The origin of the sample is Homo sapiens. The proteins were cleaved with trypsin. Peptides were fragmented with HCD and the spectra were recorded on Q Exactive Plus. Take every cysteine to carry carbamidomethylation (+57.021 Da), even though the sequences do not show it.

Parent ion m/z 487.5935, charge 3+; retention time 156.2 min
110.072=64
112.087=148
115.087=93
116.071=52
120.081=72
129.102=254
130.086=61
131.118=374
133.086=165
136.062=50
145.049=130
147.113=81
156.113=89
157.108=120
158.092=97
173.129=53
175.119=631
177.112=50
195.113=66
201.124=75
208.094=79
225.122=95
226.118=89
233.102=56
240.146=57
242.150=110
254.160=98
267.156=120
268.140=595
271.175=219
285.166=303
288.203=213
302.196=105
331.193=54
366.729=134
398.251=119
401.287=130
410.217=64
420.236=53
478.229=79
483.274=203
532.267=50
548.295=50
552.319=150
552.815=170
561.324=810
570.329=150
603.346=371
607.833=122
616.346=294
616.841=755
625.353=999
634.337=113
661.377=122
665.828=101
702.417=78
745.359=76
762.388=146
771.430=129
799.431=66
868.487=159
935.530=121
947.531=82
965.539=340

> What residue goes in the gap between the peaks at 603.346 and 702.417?
The observed gap, 99.071, agrees with the residue mass of valine (V), 99.068.

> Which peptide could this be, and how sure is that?
LQRPPS(+79.97)VDSIIR [0.99]

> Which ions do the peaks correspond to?
175.119: y1+ | 288.203: y2+ | 401.287: y3+ | 603.346: y5+ | 702.417: y6+ | 532.267: y9++ | 242.150: b2+ | 398.251: b3+ | 157.108: y1-H2O+ | 158.092: y1-NH3+ | 271.175: y2-NH3+ | 771.430: y7-H3PO4+ | 868.487: y8-H3PO4+ | 965.539: y9-H3PO4+ | 483.274: y9-H3PO4++ | 561.324: y10-H3PO4++ | 625.353: y11-H3PO4++ | 665.828: y11-NH3++ | 225.122: b2-NH3+ | 661.377: b6-H3PO4+ | 331.193: b6-H3PO4++ | 173.129: SI-CO internal | 195.113: PP internal | 201.124: SI internal | 254.160: RP internal | 285.166: QR internal | 112.087: R-NH3 immonium

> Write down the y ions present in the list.
y1, y2, y3, y5, y6 and y9.

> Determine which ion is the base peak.
The annotation at m/z 625.353 is y11-H3PO4++, which stands for the last 11 residues (QRPPSVDSIIR), charge 2+ after loss of phosphoric acid.

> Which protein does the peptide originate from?
Centrosome and spindle pole-associated protein 1 (CSPP1, Q1MSJ5), residues 896 to 907.

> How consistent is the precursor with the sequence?
Theory gives m/z 487.5922; the error is then +2.6 ppm.